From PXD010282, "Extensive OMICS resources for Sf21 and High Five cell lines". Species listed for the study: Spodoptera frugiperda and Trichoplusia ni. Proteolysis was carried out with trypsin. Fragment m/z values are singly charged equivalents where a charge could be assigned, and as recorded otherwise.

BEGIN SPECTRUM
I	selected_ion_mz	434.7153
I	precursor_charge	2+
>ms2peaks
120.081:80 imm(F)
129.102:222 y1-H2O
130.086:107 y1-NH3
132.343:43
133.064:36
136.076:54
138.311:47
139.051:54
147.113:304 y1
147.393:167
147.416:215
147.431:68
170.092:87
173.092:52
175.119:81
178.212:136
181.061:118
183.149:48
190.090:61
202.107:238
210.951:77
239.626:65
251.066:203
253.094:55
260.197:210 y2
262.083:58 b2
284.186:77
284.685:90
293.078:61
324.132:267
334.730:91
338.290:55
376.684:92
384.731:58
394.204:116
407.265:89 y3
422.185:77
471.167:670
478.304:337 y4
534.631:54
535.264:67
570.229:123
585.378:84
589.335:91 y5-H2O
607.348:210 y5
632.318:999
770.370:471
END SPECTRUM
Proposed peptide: NM[Oxidation]EAFLK 90%; NM[Oxidation]AEFIK 10%
Different peptides fit this precursor.
Calculated mass: 867.4160 Da; Explained intensity: 24%; Measured neutral mass: 867.416 Da; Order not fixed by the main ion series: N1-M2